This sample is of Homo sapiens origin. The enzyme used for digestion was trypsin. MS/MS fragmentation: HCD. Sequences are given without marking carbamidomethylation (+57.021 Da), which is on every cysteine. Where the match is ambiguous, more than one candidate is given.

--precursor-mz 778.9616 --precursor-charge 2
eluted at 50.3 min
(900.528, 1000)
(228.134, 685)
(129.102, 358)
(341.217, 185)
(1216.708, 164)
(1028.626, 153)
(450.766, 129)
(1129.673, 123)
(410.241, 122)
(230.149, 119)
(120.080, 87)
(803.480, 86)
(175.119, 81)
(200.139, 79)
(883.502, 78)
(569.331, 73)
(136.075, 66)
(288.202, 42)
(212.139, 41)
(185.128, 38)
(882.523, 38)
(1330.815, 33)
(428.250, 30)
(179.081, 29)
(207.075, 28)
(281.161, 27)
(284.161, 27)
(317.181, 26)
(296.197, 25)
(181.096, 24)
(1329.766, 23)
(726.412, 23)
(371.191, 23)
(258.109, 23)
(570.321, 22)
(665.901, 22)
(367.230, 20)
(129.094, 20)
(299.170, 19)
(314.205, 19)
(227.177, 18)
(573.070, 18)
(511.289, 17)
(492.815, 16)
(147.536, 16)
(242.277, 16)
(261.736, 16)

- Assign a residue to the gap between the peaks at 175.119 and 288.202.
  Between the peaks lies a gap of 113.083, matching leucine or isoleucine (L/I), for which the residue mass is 113.084.

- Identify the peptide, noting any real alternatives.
  1. [Carbamyl]-AILSTKPPGTFLLR | 0.99

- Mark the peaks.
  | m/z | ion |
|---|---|
| 120.080 | imm(F) |
| 175.119 | y_1 |
| 200.139 | a_2 |
| 212.139 | internal TK-H2O |
| 227.177 | internal IL |
| 228.134 | b_2 |
| 230.149 | internal TK |
| 288.202 | y_2 |
| 296.197 | internal ILS-H2O |
| 299.170 | internal STK-H2O |
| 314.205 | internal ILS |
| 317.181 | internal STK |
| 341.217 | b_3 |
| 410.241 | b_4-H2O |
| 428.250 | b_4 |
| 450.766 | y_8 2+ |
| 511.289 | b_5-H2O |
| 803.480 | y_7 |
| 882.523 | y_8-H2O |
| 883.502 | y_8-NH3 |
| 900.528 | y_8 |
| 1028.626 | y_9 |
| 1129.673 | y_10 |
| 1216.708 | y_11 |

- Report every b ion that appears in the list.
  b2, b3 and b4.

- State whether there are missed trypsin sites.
  No missed sites.

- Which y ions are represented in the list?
  y1, y2, y7, y8, y9, y10 and y11.

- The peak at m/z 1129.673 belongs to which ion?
  The peak at m/z 1129.673 comes from y_10, that is, the last 10 residues (TKPPGTFLLR), charge 1+.